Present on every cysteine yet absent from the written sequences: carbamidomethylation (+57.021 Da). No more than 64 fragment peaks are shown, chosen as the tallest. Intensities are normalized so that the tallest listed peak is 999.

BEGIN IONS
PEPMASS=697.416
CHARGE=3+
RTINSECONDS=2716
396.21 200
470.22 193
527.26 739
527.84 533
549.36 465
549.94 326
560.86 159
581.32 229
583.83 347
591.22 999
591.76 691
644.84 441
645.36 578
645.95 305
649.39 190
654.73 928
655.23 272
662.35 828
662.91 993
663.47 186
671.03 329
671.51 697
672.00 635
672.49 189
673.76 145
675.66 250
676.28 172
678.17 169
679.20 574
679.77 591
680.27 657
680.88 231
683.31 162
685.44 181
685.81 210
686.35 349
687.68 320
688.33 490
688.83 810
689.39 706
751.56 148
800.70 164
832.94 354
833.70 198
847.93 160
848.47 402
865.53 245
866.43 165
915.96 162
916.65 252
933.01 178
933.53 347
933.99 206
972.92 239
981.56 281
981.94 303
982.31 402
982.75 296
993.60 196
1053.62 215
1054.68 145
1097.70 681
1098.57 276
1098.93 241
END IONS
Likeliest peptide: KPAVGQGLNKPAEVTLLNIK
Conf.: confident
Mods: none | Theoretical neutral mass: 2089.2259 Da | Residues the ladder does not order: A3-V4, G5-L8, P11-E13, V14-N18, I19-K20
Peaks accounted for:
  800.70 y7
  1097.70 y10
  549.36 y10 2+
  847.93 y16 2+
  933.53 y18 2+
  981.94 y19 2+
  396.21 b4
  751.56 b8
  865.53 b9
  993.60 b10
  915.96 b18 2+
  470.22 y4-NH3
  581.32 b6 or b12 2+
  866.43 b9 isotope
  1098.57 y10 isotope

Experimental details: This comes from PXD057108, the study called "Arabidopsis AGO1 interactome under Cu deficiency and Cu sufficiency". Species: Arabidopsis thaliana. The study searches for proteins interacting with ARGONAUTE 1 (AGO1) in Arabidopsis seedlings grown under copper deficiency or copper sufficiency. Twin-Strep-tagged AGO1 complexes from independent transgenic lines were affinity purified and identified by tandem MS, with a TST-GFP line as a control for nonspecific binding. Seedlings grown 12 days on Cu-sufficient or Cu-deficient plates; TST-AGO1 complexes purified on Strep-Tactin XT; short SDS-PAGE, in-gel trypsin digestion, C18 desalting; nanoLC C18 60 min gradient, Orbitrap Fusion positive DDA Top50 with CID ion-trap MS/MS. Conditions of this sample: strain: Col-0; material: seedlings; time: 12 days growth; extract: Strep-Tactin affinity purification of TST-AGO1 complexes. Peptides were generated by digestion with trypsin. The fragmentation method was CID, and the measurements were made on Orbitrap Fusion. Fragment tolerance: 0.5 m/z.